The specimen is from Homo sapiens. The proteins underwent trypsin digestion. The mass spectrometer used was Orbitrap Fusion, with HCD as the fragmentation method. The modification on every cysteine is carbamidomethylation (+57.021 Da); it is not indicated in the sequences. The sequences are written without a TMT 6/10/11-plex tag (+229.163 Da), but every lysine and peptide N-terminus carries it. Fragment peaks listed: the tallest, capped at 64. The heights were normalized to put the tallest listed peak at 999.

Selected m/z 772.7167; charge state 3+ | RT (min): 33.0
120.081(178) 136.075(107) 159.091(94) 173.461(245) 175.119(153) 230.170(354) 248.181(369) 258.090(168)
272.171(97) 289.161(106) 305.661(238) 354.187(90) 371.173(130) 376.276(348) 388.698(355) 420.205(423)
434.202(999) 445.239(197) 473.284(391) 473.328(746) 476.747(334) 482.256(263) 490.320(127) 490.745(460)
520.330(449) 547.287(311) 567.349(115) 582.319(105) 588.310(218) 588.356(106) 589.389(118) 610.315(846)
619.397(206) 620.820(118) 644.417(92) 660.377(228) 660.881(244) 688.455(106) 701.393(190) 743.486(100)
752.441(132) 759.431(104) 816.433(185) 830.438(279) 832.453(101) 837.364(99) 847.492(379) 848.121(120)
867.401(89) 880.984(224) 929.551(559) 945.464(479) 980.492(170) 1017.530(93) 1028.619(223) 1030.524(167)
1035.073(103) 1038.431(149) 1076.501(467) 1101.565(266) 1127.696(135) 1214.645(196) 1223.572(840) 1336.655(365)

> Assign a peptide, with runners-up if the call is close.
DHQPCIIFMDEIDAIGGR
Confidence: 99%

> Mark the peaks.
175.119  y1
289.161  y3
473.284  y5
588.310  y6
701.393  y7
830.438  y8
945.464  y9
1076.501  y10
1223.572  y11
1336.655  y12
482.256  b2
610.315  b3
305.661  b3 2+
354.187  b4 2+
867.401  b5
434.202  b5 2+
490.745  b6 2+
547.287  b7 2+
620.820  b8 2+
582.319  a3
258.090  int PC
371.173  int PCI
120.081  imm. F
230.170  cleaved tag
Probably co-isolated: LITSVADVVNNDPMVGSK (3+), giving y1 376.276, y3 520.330, y4 619.397, b4 644.417, b5 743.486, y6 847.492, b7 929.551, b8 1028.619